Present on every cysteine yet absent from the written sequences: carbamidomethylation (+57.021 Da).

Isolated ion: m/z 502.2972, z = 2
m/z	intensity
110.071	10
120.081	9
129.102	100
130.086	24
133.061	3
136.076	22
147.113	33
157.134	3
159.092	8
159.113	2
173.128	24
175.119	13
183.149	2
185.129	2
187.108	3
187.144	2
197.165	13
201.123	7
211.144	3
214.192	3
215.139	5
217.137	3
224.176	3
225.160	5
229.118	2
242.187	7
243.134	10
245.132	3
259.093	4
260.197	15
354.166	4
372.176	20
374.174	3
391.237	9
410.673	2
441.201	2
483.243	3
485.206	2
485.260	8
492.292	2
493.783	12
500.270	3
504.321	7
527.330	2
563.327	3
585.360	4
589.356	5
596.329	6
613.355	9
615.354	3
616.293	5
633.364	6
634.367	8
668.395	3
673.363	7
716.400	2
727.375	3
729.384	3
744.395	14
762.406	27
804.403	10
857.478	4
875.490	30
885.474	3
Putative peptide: KLEELMLK - 99%
Matched intensity: 63% | Backbone bonds with an ion: 7 of 7 | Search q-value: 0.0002 | Observed mass: 1002.580 Da | Termini: one end was not made by the enzyme | Order not shown by the fragments: none
Identified fragments:
110.071	10	none
120.081	9	none
129.102	100	y1-H2O
130.086	24	y1-NH3
133.061	3	none
136.076	22	none
147.113	33	y1
157.134	3	none
159.092	8	none
159.113	2	none
173.128	24	none
175.119	13	none
183.149	2	none
185.129	2	none
187.108	3	none
187.144	2	none
197.165	13	none
201.123	7	none
211.144	3	none
214.192	3	a2
215.139	5	none
217.137	3	none
224.176	3	b2-H2O
225.160	5	b2-NH3
229.118	2	none
242.187	7	b2
243.134	10	none
245.132	3	none
259.093	4	none
260.197	15	y2
354.166	4	int. LEE-H2O
372.176	20	int. LEE
374.174	3	int. ELM
391.237	9	y3
410.673	2	none
441.201	2	none
483.243	3	b4-NH3
485.206	2	none
485.260	8	int. LEEL
492.292	2	none
493.783	12	p-NH3²⁺
500.270	3	b4
504.321	7	y4
527.330	2	none
563.327	3	none
585.360	4	a5
589.356	5	none
596.329	6	b5-NH3
613.355	9	b5
615.354	3	y5-H2O
616.293	5	none
633.364	6	y5
634.367	8	none
668.395	3	none
673.363	7	none
716.400	2	a6
727.375	3	b6-NH3
729.384	3	none
744.395	14	b6
762.406	27	y6
804.403	10	none
857.478	4	b7
875.490	30	y7
885.474	3	none

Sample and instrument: Digestion enzyme: trypsin. Fragment spectra were generated by HCD and measured on Orbitrap Exploris 480.